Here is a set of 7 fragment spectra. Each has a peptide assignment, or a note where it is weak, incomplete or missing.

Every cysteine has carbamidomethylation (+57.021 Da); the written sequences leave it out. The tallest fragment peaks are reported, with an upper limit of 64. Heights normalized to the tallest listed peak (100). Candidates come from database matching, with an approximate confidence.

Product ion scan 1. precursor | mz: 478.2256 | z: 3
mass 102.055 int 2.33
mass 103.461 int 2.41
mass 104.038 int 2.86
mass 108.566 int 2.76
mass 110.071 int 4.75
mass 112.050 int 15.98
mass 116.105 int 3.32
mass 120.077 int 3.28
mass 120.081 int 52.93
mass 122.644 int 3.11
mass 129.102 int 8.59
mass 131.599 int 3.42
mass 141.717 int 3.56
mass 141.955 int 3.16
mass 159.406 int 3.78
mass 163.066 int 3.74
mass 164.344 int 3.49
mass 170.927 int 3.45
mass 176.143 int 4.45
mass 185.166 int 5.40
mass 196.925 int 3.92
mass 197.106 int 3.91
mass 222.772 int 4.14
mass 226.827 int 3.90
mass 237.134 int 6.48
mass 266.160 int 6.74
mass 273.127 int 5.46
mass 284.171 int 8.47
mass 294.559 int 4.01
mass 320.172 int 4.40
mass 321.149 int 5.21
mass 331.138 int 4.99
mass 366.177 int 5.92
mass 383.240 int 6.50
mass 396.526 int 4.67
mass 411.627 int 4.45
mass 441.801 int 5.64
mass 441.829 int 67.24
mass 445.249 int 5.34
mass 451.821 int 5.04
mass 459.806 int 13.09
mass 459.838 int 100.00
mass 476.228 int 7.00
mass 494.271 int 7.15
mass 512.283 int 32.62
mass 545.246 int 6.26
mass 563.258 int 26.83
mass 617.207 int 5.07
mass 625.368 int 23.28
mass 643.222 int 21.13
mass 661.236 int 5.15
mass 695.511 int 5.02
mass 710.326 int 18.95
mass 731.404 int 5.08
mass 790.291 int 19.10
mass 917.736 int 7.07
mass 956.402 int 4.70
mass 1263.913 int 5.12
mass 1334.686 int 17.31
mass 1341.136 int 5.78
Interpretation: RYS[Phospho]SSFLEVHK
Confidence: 0.60
Other contenders: RYSS[Phospho]SFLEVHK (0.30); RYSSS[Phospho]FLEVHK (0.05)
Labelled peaks, taking the likeliest candidate: 284.171 -> y2+ +HK; 383.240 -> y3+ +V; 512.283 -> y4+ +E; 625.368 -> y5+ +L; 320.172 -> b2+ +RY; 661.236 -> b5+ +S[Phospho]SS; 129.102 -> y1-H2O+; 266.160 -> y2-H2O+; 494.271 -> y4-H2O+; 476.228 -> b4-H3PO4+; 563.258 -> b5-H3PO4+; 643.222 -> b5-H2O+; 710.326 -> b6-H3PO4+; 790.291 -> b6-H2O+; 366.177 -> internal-EVH; 102.055 -> imm E; 110.071 -> imm H; 120.081 -> imm F

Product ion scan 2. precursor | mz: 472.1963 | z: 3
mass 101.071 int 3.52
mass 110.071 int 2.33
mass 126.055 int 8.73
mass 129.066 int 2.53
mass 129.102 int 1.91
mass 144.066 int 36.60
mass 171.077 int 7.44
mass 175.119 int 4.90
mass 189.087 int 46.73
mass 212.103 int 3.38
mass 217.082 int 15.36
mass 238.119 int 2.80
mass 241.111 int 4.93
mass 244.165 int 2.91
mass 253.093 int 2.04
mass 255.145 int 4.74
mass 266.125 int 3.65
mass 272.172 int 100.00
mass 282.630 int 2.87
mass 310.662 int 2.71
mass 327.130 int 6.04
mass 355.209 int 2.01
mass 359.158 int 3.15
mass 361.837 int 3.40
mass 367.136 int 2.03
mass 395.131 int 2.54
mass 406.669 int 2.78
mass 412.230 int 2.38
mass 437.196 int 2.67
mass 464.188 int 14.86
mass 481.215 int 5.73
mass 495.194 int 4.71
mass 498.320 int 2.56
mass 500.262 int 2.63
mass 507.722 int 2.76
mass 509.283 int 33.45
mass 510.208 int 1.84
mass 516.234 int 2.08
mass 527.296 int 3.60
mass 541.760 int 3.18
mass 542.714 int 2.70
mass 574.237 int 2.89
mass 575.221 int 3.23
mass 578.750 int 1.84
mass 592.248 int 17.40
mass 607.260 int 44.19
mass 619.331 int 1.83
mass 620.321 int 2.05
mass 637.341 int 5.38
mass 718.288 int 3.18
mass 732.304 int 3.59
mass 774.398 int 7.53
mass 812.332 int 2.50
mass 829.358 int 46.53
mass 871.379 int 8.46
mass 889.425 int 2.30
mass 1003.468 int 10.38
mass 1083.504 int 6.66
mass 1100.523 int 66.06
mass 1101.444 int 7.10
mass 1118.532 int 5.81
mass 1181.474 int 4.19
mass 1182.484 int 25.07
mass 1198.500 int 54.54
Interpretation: DTPNDHQPGT[Phospho]PR
Confidence: 0.99
Other contenders: n/a
Modifications: phosphorylation on T10
Error: -0.2 ppm
Share of listed intensity explained: 69%
Bond coverage: 6 of 11
Labelled peaks: 175.119 -> y1+ +R; 272.172 -> y2+ +P; 510.208 -> y4+ +GT[Phospho]; 607.260 -> y5+ +P; 1101.444 -> y9+; 1198.500 -> y10+ +P; 217.082 -> b2+ +DT; 255.145 -> y2-NH3+; 355.209 -> y3-H3PO4+; 412.230 -> y4-H3PO4+; 509.283 -> y5-H3PO4+; 637.341 -> y6-H3PO4+; 718.288 -> y6-NH3+; 359.158 -> y6-H2O++; 774.398 -> y7-H3PO4+; 889.425 -> y8-H3PO4+; 1003.468 -> y9-H3PO4+; 542.714 -> y9-NH3++; 1100.523 -> y10-H3PO4+; 1181.474 -> y10-NH3+; 189.087 -> a2+; 212.103 -> internal-PN; 253.093 -> internal-DH; 266.125 -> internal-HQ; 327.130 -> internal-PND; 367.136 -> internal-NDH; 464.188 -> internal-PNDH; 495.194 -> internal-NDHQ; 592.248 -> internal-PNDHQ; 101.071 -> imm Q; 110.071 -> imm H

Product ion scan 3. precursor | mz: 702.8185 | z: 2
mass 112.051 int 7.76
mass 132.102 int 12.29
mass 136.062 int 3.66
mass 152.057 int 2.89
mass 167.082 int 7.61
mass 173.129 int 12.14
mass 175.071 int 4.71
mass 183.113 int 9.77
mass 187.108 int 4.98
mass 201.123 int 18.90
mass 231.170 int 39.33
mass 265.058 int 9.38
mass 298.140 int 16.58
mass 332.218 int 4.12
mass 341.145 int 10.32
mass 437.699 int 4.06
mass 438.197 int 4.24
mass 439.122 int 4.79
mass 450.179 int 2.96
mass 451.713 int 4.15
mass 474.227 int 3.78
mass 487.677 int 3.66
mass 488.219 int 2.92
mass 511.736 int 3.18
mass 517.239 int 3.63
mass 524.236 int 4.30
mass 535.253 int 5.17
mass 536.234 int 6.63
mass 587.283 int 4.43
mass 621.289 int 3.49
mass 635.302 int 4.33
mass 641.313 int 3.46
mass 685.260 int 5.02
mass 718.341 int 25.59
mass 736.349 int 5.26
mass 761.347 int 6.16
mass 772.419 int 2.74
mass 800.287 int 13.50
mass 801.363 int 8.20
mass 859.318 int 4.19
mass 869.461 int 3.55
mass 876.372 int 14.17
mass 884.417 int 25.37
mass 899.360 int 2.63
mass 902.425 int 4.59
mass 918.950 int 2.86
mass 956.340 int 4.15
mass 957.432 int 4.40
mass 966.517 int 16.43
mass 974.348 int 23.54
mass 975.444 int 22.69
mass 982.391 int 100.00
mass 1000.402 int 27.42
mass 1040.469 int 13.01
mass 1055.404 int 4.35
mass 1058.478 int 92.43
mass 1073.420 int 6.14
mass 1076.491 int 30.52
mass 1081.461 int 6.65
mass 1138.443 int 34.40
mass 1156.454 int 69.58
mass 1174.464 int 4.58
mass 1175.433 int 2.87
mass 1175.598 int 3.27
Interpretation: SSPS[Phospho]PPPEDVTVI
Confidence: 0.90
Other contenders: SS[Phospho]PSPPPEDVTVI (0.05)
Modifications: phosphorylation on S4
Error: +0.2 ppm
Share of listed intensity explained: 38%
Bond coverage: 8 of 12
Labelled peaks, taking the likeliest candidate: 132.102 -> y1+ +I; 231.170 -> y2+ +V; 332.218 -> y3+ +T; 869.461 -> y8+; 966.517 -> y9+ +P; 175.071 -> b2+ +SS; 439.122 -> b4+ +PS[Phospho]; 859.318 -> b8+; 974.348 -> b9+ +D; 1073.420 -> b10+ +V; 1174.464 -> b11+ +T; 341.145 -> b4-H3PO4+; 438.197 -> b5-H3PO4+; 535.253 -> b6-H3PO4+; 761.347 -> b8-H3PO4+; 876.372 -> b9-H3PO4+; 956.340 -> b9-H2O+; 975.444 -> b10-H3PO4+; 1055.404 -> b10-H2O+; 1076.491 -> b11-H3PO4+; 1156.454 -> b11-H2O+; 536.234 -> internal-PPPED; 635.302 -> internal-PPPEDV; 641.313 -> internal-PEDVTV; 685.260 -> internal-PS[Phospho]PPPE

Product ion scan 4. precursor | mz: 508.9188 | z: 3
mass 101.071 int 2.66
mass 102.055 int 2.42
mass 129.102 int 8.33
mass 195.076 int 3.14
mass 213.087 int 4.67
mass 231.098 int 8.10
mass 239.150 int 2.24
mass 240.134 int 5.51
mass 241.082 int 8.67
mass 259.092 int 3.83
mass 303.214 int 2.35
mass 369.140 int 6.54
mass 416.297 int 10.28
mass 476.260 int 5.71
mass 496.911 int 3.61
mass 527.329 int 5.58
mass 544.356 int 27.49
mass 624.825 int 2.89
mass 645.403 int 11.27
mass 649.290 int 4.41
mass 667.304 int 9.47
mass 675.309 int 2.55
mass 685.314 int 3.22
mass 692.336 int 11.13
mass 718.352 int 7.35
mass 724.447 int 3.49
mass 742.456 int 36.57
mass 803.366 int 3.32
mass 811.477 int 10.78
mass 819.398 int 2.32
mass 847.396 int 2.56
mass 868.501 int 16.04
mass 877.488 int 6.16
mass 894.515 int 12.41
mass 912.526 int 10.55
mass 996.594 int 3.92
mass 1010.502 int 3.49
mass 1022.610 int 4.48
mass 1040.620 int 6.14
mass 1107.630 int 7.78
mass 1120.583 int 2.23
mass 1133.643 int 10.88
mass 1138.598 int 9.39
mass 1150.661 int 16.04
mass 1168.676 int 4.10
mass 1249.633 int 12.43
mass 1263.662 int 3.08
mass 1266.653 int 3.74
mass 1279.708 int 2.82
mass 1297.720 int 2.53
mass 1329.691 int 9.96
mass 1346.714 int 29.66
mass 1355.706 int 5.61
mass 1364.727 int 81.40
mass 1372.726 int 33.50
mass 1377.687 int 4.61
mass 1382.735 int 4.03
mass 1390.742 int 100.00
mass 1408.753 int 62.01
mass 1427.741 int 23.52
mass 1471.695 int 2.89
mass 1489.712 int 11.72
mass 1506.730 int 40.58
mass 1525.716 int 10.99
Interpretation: EEQKTS[Phospho]PTQLRK
Confidence: 0.98
Other contenders: n/a
Modifications: phosphorylation on S6
Error: +0.1 ppm
Share of listed intensity explained: 28%
Bond coverage: 8 of 11
Labelled peaks: 303.214 -> y2+ +RK; 416.297 -> y3+ +L; 544.356 -> y4+ +Q; 645.403 -> y5+ +T; 742.456 -> y6+ +P; 1010.502 -> y8+ +TS[Phospho]; 1138.598 -> y9+ +K; 1266.653 -> y10+ +Q; 259.092 -> b2+ +EE; 129.102 -> y1-H2O+; 527.329 -> y4-NH3+; 724.447 -> y6-H2O+; 811.477 -> y7-H3PO4+; 912.526 -> y8-H3PO4+; 1040.620 -> y9-H3PO4+; 1120.583 -> y9-H2O+; 1168.676 -> y10-H3PO4+; 1249.633 -> y10-NH3+; 624.825 -> y10-H2O++; 1297.720 -> y11-H3PO4+; 1377.687 -> y11-H2O+; 241.082 -> b2-H2O+; 369.140 -> b3-H2O+; 685.314 -> b6-H3PO4+; 102.055 -> a1+; 231.098 -> a2+; 476.260 -> prec-H3PO4+++; 101.071 -> imm Q

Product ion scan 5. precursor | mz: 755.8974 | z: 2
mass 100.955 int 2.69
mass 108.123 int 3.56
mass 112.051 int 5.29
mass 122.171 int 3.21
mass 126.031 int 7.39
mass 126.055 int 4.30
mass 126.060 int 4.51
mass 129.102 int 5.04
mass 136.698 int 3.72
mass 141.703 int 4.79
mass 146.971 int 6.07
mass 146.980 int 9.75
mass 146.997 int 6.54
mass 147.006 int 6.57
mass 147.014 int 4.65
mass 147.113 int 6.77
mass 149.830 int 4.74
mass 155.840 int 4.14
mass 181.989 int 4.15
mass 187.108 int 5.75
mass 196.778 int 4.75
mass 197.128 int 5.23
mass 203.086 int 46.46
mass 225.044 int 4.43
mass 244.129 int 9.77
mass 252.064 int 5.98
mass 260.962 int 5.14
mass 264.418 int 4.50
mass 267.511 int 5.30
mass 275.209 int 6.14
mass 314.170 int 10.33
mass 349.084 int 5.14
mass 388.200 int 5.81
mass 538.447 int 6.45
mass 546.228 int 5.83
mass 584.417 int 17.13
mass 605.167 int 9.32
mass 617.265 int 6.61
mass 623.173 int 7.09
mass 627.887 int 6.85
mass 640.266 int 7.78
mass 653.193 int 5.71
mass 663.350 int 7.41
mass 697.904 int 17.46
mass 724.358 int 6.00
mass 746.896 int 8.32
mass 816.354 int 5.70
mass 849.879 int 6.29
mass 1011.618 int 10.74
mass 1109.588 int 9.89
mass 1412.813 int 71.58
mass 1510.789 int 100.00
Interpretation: VSSQSSLAS[Phospho]PVLKK
Confidence: 0.75
Other contenders: VSSQSS[Phospho]LASPVLKK (0.10); VSSQS[Phospho]SLASPVLKK (0.05)
Labelled peaks, taking the likeliest candidate: 147.113 -> y1+ +K; 275.209 -> y2+ +K; 584.417 -> y5+ +PVL; 1109.588 -> y10+; 187.108 -> b2+ +VS; 129.102 -> y1-H2O+; 1011.618 -> y10-H3PO4+; 746.896 -> prec-H2O++; 1510.789 -> prec+

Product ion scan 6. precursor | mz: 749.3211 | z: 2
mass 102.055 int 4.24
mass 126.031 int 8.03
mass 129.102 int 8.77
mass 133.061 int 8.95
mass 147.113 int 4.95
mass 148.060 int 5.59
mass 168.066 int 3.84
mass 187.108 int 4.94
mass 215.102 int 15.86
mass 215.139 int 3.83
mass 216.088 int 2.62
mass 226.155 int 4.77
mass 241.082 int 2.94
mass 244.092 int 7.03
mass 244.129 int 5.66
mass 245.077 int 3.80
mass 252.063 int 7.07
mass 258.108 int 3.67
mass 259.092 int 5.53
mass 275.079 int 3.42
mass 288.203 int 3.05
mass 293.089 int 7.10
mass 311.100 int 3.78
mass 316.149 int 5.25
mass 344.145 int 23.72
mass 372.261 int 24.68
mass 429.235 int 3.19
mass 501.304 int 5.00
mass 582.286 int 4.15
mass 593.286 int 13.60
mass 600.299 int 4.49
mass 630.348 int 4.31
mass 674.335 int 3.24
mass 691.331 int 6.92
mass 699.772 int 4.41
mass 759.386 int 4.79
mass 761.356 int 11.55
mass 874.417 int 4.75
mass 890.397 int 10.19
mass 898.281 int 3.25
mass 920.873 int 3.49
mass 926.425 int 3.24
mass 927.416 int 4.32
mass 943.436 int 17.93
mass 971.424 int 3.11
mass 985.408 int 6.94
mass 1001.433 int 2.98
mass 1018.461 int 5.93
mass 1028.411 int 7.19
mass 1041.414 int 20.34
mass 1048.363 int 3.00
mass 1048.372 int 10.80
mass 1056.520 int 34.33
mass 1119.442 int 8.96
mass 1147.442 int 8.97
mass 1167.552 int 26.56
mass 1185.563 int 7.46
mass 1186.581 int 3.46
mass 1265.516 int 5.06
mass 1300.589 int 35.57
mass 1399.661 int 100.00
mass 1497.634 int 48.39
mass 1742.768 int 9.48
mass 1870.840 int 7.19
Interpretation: VDEIS[Phospho]DEEEPKK
Confidence: 0.99
Other contenders: n/a
Modifications: phosphorylation on S5
Error: -0.5 ppm
Share of listed intensity explained: 45%
Bond coverage: 9 of 11
Labelled peaks: 147.113 -> y1+ +K; 372.261 -> y3+ +PK; 501.304 -> y4+ +E; 630.348 -> y5+ +E; 759.386 -> y6+ +E; 874.417 -> y7+ +D; 1041.414 -> y8+ +S[Phospho]; 215.102 -> b2+ +VD; 344.145 -> b3+ +E; 129.102 -> y1-H2O+; 943.436 -> y8-H3PO4+; 1056.520 -> y9-H3PO4+; 1185.563 -> y10-H3PO4+; 593.286 -> y10-H3PO4++; 1300.589 -> y11-H3PO4+; 1028.411 -> b9-H3PO4+; 187.108 -> a2+; 316.149 -> a3+; 1497.634 -> prec+; 102.055 -> imm E

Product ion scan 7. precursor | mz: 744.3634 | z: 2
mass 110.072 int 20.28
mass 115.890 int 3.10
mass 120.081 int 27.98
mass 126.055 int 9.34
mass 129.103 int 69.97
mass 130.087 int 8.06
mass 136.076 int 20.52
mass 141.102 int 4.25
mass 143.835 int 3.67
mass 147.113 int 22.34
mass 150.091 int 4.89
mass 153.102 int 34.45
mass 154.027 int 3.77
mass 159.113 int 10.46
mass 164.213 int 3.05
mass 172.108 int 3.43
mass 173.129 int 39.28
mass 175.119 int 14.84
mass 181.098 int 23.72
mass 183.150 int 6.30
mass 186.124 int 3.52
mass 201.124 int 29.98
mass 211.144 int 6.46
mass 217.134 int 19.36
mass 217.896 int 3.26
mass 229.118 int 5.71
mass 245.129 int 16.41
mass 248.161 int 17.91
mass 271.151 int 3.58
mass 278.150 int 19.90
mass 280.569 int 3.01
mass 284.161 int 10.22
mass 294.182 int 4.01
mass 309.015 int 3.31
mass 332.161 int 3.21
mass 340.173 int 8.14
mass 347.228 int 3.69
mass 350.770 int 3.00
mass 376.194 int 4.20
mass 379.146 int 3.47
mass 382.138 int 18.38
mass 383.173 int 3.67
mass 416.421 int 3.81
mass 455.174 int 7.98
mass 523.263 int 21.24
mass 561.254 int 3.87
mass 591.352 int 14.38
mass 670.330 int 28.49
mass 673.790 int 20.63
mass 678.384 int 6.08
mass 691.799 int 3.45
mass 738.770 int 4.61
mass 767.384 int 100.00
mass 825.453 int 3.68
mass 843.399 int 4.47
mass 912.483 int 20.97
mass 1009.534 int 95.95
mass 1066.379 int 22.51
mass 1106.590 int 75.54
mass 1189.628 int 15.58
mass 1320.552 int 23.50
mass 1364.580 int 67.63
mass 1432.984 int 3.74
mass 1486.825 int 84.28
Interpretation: SLT[Phospho]PPSFSPFVTK
Confidence: 0.95
Other contenders: n/a
Modifications: phosphorylation on T3
Error: +0.9 ppm
Share of listed intensity explained: 42%
Bond coverage: 10 of 12
Labelled peaks: 147.113 -> y1+ +K; 248.161 -> y2+ +T; 347.228 -> y3+ +V; 591.352 -> y5+ +PF; 678.384 -> y6+ +S; 825.453 -> y7+ +F; 912.483 -> y8+ +S; 1009.534 -> y9+ +P; 1106.590 -> y10+ +P; 201.124 -> b2+ +SL; 382.138 -> b3+ +T[Phospho]; 129.103 -> y1-H2O+; 130.087 -> y1-NH3+; 1189.628 -> y11-H3PO4+; 284.161 -> b3-H3PO4+; 173.129 -> a2+; 332.161 -> internal-PSF; 120.081 -> imm F

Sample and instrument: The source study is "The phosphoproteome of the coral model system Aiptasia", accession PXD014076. The sample originates from Exaiptasia diaphana. Protein cleavage by trypsin. The software merged each recognised isotope cluster into one peak at charge 1.